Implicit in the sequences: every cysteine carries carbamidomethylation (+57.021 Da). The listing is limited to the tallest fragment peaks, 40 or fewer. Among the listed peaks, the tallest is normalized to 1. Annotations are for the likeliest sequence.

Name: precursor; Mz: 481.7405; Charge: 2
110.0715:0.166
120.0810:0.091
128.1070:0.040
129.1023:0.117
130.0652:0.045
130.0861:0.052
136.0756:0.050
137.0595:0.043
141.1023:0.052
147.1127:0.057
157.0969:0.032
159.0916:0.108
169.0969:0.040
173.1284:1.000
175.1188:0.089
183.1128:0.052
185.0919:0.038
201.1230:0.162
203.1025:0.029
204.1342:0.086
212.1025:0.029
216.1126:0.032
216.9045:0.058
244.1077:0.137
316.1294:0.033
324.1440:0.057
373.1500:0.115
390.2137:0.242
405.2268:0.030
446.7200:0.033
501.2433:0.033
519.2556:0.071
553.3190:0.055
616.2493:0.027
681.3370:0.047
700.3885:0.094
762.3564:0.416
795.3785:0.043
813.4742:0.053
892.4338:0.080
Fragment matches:
a2+	173.1284
y6+	762.3564
y3+	390.2137
b2+	201.1230
internal GW	244.1077
y1-H2O+	129.1023
internal GWE	373.1500
imm(W)	159.0916
y2+	204.1342
y4+	519.2556
y1+	147.1127
b2-H2O+	183.1128
y1-NH3+	130.0861
internal WE	316.1294
y4-H2O+	501.2433
internal GW-CO	216.1126
internal VG	157.0969
Best hit: TVGWEWGK
Probability: 99%
Other contenders: none
Formula: C46H63N11O12
Theoretical neutral mass: 961.4658 Da
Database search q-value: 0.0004
Source protein: FOG: WD40 repeat (A0A0F7SP28)
Residues: 571-578
Taxon: Phaffia rhodozyma
Precursor neutral mass: 961.466 Da
Order not shown by the fragments: T1-V2, G3-W4

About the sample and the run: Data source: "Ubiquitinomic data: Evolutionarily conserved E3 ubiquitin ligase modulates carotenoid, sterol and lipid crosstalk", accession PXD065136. Taxonomy: Phaffia rhodozyma. Recorded for this sample: strain: CBS 6938; genotype: wild type; material: cells; time: 12 h culture; extract: K-ε-GG ubiquitin remnant peptide enrichment. The proteins were cleaved with trypsin. Instrument: Q Exactive HF-X; fragmentation: HCD.